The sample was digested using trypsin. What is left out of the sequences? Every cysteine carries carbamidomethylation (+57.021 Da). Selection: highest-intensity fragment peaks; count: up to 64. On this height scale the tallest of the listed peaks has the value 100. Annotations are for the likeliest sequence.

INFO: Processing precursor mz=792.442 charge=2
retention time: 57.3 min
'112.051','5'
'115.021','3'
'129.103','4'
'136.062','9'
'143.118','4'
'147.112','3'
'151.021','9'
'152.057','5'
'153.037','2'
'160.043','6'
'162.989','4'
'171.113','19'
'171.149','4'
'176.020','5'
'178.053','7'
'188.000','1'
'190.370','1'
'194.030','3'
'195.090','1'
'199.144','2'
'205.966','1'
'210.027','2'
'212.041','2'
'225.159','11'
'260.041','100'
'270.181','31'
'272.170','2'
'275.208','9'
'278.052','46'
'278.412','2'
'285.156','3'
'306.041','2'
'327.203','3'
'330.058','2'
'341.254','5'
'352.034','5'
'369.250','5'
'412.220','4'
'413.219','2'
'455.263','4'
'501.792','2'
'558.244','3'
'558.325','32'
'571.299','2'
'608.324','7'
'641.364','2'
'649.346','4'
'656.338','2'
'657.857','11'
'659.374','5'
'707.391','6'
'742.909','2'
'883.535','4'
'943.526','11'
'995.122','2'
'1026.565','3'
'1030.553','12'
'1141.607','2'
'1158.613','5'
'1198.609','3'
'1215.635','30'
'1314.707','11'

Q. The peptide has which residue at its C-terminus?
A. That is lysine (K).

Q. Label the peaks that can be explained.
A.
y1-H2O	129.103
a2	143.118
y1	147.112
b2	171.113
int VV-CO	171.149
int VV	199.144
b3	270.181
y2	275.208
int VGQ	285.156
int AVVG	327.203
a4	341.254
b4	369.250
int PADK	412.220
y5	558.325
y11-NH3²⁺	571.299
y12²⁺	608.324
b7	641.364
y13-NH3²⁺	649.346
y13²⁺	657.857
y6	659.374
y14²⁺	707.391
y15²⁺	742.909
y9	943.526
b11	1026.565
y10	1030.553
y11	1158.613
y12-NH3	1198.609
y12	1215.635
y13	1314.707

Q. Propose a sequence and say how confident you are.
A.
* VAVVGQSGNLTPADKK, 0.99

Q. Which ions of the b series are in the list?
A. b2, b3, b4, b7 and b11.

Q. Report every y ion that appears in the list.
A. y1, y2, y5, y6, y9, y10, y11, y12, y13, y14 and y15.

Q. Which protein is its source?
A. Pyrimidine-nucleoside phosphorylase (pdp, Q99SC3), residues 148 to 163.